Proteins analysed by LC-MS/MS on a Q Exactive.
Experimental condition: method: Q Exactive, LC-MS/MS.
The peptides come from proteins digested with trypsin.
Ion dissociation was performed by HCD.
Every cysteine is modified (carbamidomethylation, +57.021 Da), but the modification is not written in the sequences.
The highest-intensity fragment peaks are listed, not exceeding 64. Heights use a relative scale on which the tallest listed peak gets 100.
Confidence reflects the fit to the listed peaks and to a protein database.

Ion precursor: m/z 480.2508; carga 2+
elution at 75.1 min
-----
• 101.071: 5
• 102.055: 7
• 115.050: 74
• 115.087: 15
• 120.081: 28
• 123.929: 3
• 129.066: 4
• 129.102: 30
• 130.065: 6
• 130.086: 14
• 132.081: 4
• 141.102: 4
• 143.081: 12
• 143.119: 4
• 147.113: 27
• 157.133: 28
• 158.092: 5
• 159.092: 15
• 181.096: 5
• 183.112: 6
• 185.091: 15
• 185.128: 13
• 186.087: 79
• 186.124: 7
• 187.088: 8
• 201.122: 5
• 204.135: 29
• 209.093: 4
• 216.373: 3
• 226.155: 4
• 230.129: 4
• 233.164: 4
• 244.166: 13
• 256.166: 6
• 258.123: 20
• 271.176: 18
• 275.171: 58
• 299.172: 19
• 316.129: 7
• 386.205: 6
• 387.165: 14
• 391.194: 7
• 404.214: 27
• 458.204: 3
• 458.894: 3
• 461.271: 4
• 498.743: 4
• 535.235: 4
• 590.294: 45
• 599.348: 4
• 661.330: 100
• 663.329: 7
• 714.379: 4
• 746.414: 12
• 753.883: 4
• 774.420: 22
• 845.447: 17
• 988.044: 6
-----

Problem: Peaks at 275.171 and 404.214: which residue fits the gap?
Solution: The residue mass of glutamate (E) is 129.043, which matches the gap of 129.043.

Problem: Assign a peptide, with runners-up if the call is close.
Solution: {"[Carbamyl]-AAIAWEAGK": 0.99}

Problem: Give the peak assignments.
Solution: 101.071: internal AG-CO, 102.055: immonium E, 115.050: b1+, 129.066: internal AG, 129.102: y1-H2O+, 130.086: y1-NH3+, 147.113: y1+, 157.133: internal AI-CO, 158.092: a2+, 159.092: immonium W, 185.128: internal AI, 186.087: b2+, 186.124: y2-H2O+, 204.135: y2+, 230.129: internal AW-CO, 256.166: internal AIA, 258.123: internal AW, 271.176: a3+, 275.171: y3+, 299.172: b3+, 316.129: internal WE, 386.205: y4-H2O+, 387.165: internal AWE, 404.214: y4+, 458.204: internal AWEA, 590.294: y5+, 661.330: y6+, 774.420: y7+, 845.447: y8+

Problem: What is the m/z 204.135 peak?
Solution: That's y2+ at m/z 204.135, in other words the last 2 residues (GK), charge 1+.

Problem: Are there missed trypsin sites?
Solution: Count: 0.

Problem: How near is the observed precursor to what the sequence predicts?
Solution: The mass error is -0.2 ppm, as the calculated m/z is 480.2509.

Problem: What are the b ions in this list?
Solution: b1, b2 and b3.